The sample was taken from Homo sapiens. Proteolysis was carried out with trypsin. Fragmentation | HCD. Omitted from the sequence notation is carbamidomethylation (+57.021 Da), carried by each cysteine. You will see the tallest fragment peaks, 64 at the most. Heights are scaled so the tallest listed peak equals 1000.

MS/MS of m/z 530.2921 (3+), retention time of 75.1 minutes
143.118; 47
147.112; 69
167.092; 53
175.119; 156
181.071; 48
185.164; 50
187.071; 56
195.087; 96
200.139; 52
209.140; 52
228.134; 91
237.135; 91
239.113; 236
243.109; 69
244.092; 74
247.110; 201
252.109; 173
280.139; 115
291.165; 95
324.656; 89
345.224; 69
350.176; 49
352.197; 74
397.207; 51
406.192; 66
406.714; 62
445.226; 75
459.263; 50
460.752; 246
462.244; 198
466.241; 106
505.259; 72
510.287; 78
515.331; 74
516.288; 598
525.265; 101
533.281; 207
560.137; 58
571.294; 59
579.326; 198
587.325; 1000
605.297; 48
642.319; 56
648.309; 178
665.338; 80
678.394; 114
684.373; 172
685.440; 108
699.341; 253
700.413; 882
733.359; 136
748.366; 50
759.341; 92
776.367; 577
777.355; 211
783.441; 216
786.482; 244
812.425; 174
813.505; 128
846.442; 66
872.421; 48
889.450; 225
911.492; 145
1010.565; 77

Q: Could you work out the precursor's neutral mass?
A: A neutral mass of 1587.854 Da follows from (m/z − 1.00728) × 3.

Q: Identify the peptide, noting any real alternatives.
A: [Carbamyl]-HAPLADQILAGNAVR
Assignment confidence: secure
Competing matches: none

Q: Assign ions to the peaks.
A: 175.119: y1, 345.224: y3, 459.263: y4, 516.288: y5, 587.325: y6, 700.413: y7, 181.071: b1, 252.109: b2, 462.244: b4, 533.281: b5, 648.309: b6, 324.656: b6++, 776.367: b7, 889.450: b8, 445.226: b8++, 759.341: b7-NH3, 872.421: b8-NH3, 187.071: internal-AD, 243.109: internal-AGN, 244.092: internal-DQ, 397.207: internal-PLAD, 525.265: internal-PLADQ

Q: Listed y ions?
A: y1, y3, y4, y5, y6 and y7.

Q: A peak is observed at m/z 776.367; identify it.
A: That peak, m/z 776.367, is b7: the first 7 residues (HAPLADQ), charge 1+.